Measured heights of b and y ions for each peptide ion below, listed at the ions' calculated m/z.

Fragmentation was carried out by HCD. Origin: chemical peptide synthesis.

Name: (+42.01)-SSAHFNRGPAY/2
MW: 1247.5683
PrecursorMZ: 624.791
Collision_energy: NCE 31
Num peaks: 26
182.081 70 y1
217.082 60 b2
253.118 20 y2
288.119 70 b3
350.171 120 y3
407.193 70 y4
412.706 10 y7^2
421.699 80 b7^2
425.178 579 b4
450.210 250 b8^2
481.236 999 y8^2
498.736 170 b9^2
516.754 170 y9^2
534.255 599 b10^2
560.270 200 y10^2
563.294 120 y5
572.246 120 b5
677.337 490 y6
686.289 40 b6
824.405 979 y7
842.390 70 b7
899.412 80 b8
961.464 460 y8
1032.501 70 y9
1067.502 20 b10
1119.533 20 y10

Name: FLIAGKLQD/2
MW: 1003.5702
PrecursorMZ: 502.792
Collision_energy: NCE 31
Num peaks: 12
134.045 20 y1
261.160 999 b2
262.103 60 y2
372.716 80 y7^2
374.244 110 b3
375.187 60 y3
445.281 20 b4
503.282 100 y4
560.304 450 y5
631.341 839 y6
744.425 789 y7
857.509 50 y8

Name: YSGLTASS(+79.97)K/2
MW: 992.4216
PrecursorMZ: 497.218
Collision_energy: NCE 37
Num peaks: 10
147.113 320 y1
251.103 999 b2
308.124 470 b3
314.111 200 y2
401.143 120 y3
472.180 310 y4
573.228 509 y5
686.312 60 y6
743.333 400 y7
830.366 370 y8

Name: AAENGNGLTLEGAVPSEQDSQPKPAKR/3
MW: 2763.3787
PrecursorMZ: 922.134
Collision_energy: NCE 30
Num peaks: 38
143.081 110 b2
175.119 110 y1
272.124 50 b3
348.729 20 y6^2
386.167 30 b4
443.188 40 b5
456.275 30 y8^2
471.304 180 y4
577.817 20 y10^2
614.253 30 b7
642.339 30 y11^2
685.855 30 y12^2
696.452 200 y6
727.337 30 b8
734.381 999 y13^2
783.915 180 y14^2
819.434 50 y15^2
824.510 20 y7
828.385 20 b9
847.945 380 y16^2
911.542 110 y8
912.466 290 y17^2
969.008 230 y18^2
1019.532 410 y19^2
1026.569 40 y9
1070.511 10 b11
1076.074 60 y20^2
1104.585 170 y21^2
1154.628 40 y10
1161.606 60 y22^2
1190.117 80 y23^2
1247.138 60 y24^2
1283.670 20 y11
1297.638 20 b14
1311.660 20 y25^2
1370.702 30 y12
1467.755 340 y13
1566.823 20 y14